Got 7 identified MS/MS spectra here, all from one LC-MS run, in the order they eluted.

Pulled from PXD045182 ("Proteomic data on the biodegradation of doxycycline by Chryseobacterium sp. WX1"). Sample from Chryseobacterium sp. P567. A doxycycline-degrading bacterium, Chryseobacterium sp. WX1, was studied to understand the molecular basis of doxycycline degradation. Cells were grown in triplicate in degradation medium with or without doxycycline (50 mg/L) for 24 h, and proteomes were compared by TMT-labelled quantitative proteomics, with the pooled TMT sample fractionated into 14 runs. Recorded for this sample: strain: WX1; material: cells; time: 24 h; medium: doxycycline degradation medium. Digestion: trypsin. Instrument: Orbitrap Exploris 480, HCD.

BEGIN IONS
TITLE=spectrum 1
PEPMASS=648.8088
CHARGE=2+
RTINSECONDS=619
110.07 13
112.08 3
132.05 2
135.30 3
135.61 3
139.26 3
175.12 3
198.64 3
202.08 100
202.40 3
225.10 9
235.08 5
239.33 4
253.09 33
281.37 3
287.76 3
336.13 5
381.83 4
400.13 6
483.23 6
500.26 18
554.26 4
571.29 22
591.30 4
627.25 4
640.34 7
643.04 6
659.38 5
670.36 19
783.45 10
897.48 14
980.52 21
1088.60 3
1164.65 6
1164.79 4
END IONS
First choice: DHM(+15.99)NLVAPNNR
Match confidence: 99%
Next best: none
Theoretical neutral mass: 1295.6041 Da
Marked peaks: H immonium at 110.07 | y1 at 175.12 | a2 at 225.10 | b2-H2O at 235.08 | b2 at 253.09 | b3-CH4SO at 336.13 | b3 at 400.13 | y4-NH3 at 483.23 | y4 at 500.26 | y5-NH3 at 554.26 | y5 at 571.29 | y10^2 at 591.30 | b5 at 627.25 | y6 at 670.36 | y7 at 783.45 | y8 at 897.48 | y9-CH4SO at 980.52

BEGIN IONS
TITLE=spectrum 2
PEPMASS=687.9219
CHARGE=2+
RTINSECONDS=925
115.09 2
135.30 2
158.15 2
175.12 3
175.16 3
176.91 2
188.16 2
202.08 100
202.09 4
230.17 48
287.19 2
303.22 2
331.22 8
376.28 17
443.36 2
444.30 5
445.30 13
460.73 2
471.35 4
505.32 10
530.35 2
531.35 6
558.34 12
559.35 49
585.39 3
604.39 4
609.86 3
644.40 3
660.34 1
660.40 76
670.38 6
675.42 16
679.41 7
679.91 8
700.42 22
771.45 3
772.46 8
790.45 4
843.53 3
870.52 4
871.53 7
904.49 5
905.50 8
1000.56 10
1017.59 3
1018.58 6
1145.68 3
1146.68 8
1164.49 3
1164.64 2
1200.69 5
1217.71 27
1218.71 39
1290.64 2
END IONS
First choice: K(+229.16)LNDAVEK(+229.16)
Match confidence: 85%
Next best: (+229.16)-KLNDAVEK(+229.16), probability 10%
Same sequence; the site is what is uncertain.
Theoretical neutral mass: 1373.8284 Da
Marked peaks for the leading candidate: whole tag at 230.17 | y1 at 376.28 | a2 at 443.36 | b2 at 471.35 | y2 at 505.32 | b3 at 585.39 | y3 at 604.39 | y4 at 675.42 | precursor-NH3^2 at 679.41 | b4 at 700.42 | b5 at 771.45 | y5 at 790.45 | b6 at 870.52 | y6 at 904.49 | y7 at 1017.59

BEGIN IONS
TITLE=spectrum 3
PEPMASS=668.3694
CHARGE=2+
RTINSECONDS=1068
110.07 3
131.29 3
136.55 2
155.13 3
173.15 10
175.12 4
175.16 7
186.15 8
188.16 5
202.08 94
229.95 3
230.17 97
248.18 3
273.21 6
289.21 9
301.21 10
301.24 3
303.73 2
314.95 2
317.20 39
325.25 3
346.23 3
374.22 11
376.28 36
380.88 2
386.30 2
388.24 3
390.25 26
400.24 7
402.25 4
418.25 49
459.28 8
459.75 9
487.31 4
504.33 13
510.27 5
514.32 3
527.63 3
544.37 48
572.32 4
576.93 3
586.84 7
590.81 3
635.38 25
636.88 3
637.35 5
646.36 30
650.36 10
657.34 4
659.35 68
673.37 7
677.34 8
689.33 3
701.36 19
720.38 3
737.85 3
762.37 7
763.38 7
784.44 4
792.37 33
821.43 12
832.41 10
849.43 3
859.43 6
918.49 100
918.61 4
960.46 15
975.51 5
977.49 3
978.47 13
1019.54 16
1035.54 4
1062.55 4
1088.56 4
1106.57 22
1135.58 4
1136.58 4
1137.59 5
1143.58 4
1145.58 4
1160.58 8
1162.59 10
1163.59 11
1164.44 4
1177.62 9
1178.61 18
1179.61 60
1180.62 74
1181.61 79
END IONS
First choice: (+229.16)-STPGEMQK(+229.16)
Match confidence: 99%
Next best: none
Theoretical neutral mass: 1334.7270 Da
Marked peaks: whole tag at 230.17 | a1 at 289.21 | b1 at 317.20 | y1 at 376.28 | a2 at 390.25 | b2-H2O at 400.24 | b2 at 418.25 | y6^2 at 459.75 | a3 at 487.31 | y2 at 504.33 | y7^2 at 510.27 | b4 at 572.32 | y3 at 635.38 | a5 at 673.37 | b5 at 701.36 | y5 at 821.43 | b6 at 832.41 | y6 at 918.49 | b7 at 960.46 | y7 at 1019.54

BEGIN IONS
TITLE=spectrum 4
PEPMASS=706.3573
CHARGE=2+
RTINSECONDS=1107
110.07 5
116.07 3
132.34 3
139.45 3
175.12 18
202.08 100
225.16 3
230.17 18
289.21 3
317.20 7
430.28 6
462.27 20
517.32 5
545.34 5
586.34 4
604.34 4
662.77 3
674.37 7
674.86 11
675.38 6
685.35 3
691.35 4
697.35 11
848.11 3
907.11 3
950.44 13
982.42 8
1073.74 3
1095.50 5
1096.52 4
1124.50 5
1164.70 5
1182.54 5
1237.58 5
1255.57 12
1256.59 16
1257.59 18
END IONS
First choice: (+229.16)-SISSAC(+57.02)DSSLR
Match confidence: 99%
Next best: none
Theoretical neutral mass: 1410.6976 Da
Marked peaks: y1 at 175.12 | whole tag at 230.17 | a1 at 289.21 | b1 at 317.20 | b2 at 430.28 | y4 at 462.27 | b3 at 517.32 | b4-H2O at 586.34 | b4 at 604.34 | b5 at 675.38 | precursor-H2O^2 at 697.35 | b7 at 950.44 | y9 at 982.42 | y10 at 1095.50 | b9 at 1124.50 | b10 at 1237.58

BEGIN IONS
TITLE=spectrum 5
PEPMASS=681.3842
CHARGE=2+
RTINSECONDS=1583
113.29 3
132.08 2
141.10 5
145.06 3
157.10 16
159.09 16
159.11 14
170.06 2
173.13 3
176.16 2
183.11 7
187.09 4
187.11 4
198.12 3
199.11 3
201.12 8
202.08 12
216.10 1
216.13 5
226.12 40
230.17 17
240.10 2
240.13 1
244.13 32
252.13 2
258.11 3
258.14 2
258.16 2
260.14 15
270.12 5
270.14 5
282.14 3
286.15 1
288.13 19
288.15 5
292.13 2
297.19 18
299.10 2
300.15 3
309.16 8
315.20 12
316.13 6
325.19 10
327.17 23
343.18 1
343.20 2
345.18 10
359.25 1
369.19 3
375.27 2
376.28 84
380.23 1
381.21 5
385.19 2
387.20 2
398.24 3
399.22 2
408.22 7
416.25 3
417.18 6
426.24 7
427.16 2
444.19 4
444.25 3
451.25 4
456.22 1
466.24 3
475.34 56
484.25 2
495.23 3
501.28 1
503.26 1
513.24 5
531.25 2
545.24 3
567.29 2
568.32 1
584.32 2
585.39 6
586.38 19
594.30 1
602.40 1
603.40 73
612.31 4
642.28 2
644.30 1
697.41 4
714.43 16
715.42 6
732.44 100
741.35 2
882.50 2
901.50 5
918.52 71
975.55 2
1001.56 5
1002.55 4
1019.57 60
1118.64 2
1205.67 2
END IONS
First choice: VGSVTWEQVK(+229.16)
Match confidence: 99%
Next best: none
Theoretical neutral mass: 1360.7554 Da
Marked peaks: internal-GS at 145.06 | b2 at 157.10 | W immonium at 159.09 | internal-SV-CO at 159.11 | internal-VT-CO at 173.13 | internal-VT-H2O at 183.11 | internal-SV at 187.11 | internal-VT at 201.12 | a3 at 216.13 | b3-H2O at 226.12 | whole tag at 230.17 | internal-EQ-H2O at 240.10 | b3 at 244.13 | internal-EQ at 258.11 | internal-TW-CO at 260.14 | internal-TW-H2O at 270.12 | internal-SVT-H2O at 270.14 | internal-TW at 288.13 | internal-SVT at 288.15 | a4 at 315.20 | internal-WE at 316.13 | b4-H2O at 325.19 | b4 at 343.20 | internal-GSVT at 345.18 | y1-NH3 at 359.25 | internal-VTW-H2O at 369.19 | y1 at 376.28 | internal-VTW at 387.20 | a5 at 416.25 | internal-TWE at 417.18 | b5-H2O at 426.24 | internal-WEQ at 444.19 | b5 at 444.25 | y5-NH3^2 at 451.25 | y2 at 475.34 | y6-H2O^2 at 501.28 | internal-TWEQ at 545.24 | y3-H2O at 585.39 | y3-NH3 at 586.38 | y3 at 603.40 | b6-H2O at 612.31 | y4-H2O at 714.43 | y4-NH3 at 715.42 | y4 at 732.44 | b7-H2O at 741.35 | y5-NH3 at 901.50 | y5 at 918.52 | y6-H2O at 1001.56 | y6-NH3 at 1002.55 | y6 at 1019.57 | y7 at 1118.64 | y8 at 1205.67

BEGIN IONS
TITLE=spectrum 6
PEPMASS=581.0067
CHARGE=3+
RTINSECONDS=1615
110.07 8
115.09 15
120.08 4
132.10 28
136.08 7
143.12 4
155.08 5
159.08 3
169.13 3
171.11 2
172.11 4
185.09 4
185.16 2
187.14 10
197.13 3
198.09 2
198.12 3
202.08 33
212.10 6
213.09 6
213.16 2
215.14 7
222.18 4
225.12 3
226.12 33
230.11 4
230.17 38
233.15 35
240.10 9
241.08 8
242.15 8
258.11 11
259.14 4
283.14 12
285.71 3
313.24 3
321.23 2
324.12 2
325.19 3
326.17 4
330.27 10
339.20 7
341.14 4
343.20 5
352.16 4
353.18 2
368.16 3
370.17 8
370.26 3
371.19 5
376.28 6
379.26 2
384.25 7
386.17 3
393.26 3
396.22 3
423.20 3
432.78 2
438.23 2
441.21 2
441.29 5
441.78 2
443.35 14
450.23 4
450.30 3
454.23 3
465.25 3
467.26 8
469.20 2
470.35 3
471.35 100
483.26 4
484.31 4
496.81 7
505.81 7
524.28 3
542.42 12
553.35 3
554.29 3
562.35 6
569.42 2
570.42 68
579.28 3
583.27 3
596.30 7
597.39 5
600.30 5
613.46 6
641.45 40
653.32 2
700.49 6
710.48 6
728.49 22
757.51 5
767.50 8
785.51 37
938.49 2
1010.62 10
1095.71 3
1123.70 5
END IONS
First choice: K(+229.16)LVASGPQLQEQTI
Match confidence: 98%
Next best: none
Theoretical neutral mass: 1739.9984 Da
Marked peaks: y1 at 132.10 | internal-VA-CO at 143.12 | internal-GP at 155.08 | internal-AS at 159.08 | internal-VA at 171.11 | internal-LV-CO at 185.16 | internal-PQ-CO at 198.12 | internal-QT-H2O at 212.10 | internal-LV at 213.16 | y2-H2O at 215.14 | internal-PQ at 226.12 | internal-QT at 230.11 | whole tag at 230.17 | y2 at 233.15 | internal-QE-H2O at 240.10 | internal-QL at 242.15 | internal-QE at 258.11 | internal-GPQ at 283.14 | b3^2 at 285.71 | b4^2 at 321.23 | a1 at 330.27 | internal-PQL at 339.20 | y3-H2O at 343.20 | internal-LQE-H2O at 353.18 | internal-QEQ-H2O at 368.16 | internal-SGPQ at 370.17 | internal-LQE at 371.19 | b6-H2O^2 at 384.25 | internal-QEQ at 386.17 | b6^2 at 393.26 | internal-GPQL at 396.22 | b7-H2O^2 at 432.78 | b7^2 at 441.78 | a2 at 443.35 | internal-PQLQ at 467.26 | b2 at 471.35 | b8-H2O^2 at 496.81 | b8^2 at 505.81 | a3 at 542.42 | b9-H2O^2 at 553.35 | b9^2 at 562.35 | b3 at 570.42 | internal-PQLQE at 596.30 | y5-H2O at 600.30 | a4 at 613.46 | b4 at 641.45 | a5 at 700.49 | b5-H2O at 710.48 | b5 at 728.49 | a6 at 757.51 | b6-H2O at 767.50 | b6 at 785.51 | y8-H2O at 938.49 | b8 at 1010.62 | a9 at 1095.71 | b9 at 1123.70

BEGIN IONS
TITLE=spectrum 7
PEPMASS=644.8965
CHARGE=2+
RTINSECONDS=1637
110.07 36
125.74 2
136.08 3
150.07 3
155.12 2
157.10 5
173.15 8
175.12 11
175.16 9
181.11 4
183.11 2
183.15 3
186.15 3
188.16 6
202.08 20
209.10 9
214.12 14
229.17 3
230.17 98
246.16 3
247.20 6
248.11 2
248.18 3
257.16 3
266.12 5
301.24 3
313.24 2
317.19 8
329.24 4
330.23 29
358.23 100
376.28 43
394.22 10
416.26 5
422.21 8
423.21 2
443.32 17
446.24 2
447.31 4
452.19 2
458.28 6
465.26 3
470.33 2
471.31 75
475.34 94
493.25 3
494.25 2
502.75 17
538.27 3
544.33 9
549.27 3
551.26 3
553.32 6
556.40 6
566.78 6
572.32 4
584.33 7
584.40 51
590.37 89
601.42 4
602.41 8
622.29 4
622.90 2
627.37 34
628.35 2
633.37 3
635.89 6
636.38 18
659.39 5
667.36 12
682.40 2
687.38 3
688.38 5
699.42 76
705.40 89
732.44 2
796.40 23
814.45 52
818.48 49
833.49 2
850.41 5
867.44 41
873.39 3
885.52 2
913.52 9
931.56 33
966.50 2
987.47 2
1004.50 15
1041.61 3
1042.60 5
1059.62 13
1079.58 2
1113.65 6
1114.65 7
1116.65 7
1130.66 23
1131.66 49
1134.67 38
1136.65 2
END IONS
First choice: (+229.16)-QIIN(+0.98)DVK(+229.16)
Match confidence: 99%
Next best: none
Theoretical neutral mass: 1287.7804 Da
Marked peaks: whole tag at 230.17 | a1 at 330.23 | b1 at 358.23 | y1 at 376.28 | a2 at 443.32 | b2 at 471.31 | y2 at 475.34 | a3 at 556.40 | b3 at 584.40 | y3 at 590.37 | precursor-H2O^2 at 635.89 | precursor-NH3^2 at 636.38 | b4-NH3 at 682.40 | y4-H2O at 687.38 | y4-NH3 at 688.38 | b4 at 699.42 | y4 at 705.40 | b5 at 814.45 | y5 at 818.48 | a6 at 885.52 | b6 at 913.52 | y6 at 931.56